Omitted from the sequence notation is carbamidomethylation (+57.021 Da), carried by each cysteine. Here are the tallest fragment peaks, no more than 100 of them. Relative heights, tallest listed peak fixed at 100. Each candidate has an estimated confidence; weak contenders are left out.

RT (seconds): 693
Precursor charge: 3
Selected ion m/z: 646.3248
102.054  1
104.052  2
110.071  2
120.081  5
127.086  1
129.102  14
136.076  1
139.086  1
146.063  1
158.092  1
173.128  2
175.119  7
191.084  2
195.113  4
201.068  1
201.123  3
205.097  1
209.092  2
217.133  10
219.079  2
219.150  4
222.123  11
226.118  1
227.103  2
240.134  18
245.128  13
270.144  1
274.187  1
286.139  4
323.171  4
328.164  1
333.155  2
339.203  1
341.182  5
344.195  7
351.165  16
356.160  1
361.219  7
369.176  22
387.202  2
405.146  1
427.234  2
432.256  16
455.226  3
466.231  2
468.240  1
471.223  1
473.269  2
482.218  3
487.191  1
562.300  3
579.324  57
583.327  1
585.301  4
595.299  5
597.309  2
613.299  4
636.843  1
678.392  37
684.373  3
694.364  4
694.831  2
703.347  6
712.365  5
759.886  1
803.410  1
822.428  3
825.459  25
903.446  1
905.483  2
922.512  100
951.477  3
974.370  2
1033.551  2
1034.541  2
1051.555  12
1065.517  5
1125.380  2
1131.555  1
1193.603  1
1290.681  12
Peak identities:
102.054 E immonium
104.052 M immonium
120.081 F immonium
158.092 y1-NH3
175.119 y1
191.084 a2
201.068 b2-H2O
219.079 b2
482.218 y3
595.299 y4
597.309 y9++
613.299 b11-H2O++
694.364 y5
694.831 y11-NH3++
703.347 y11++
759.886 y12++
803.410 y13++
822.428 y6
951.477 y7
1065.517 y8
1193.603 y9
Shortlist:
1) MSLSLPDKNEQVLFCR - 90%
Modified residues: only the fixed ones | Chemical formula: C83H137N23O26S2 | Monoisotopic mass: 1935.9547 Da | Intensity explained: 12% | Cleavages seen: 12 of 15 | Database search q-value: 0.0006

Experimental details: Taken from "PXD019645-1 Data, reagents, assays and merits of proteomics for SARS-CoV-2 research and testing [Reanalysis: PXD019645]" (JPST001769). Proteins were cut into peptides with trypsin. These spectra were measured on Orbitrap Fusion Lumos.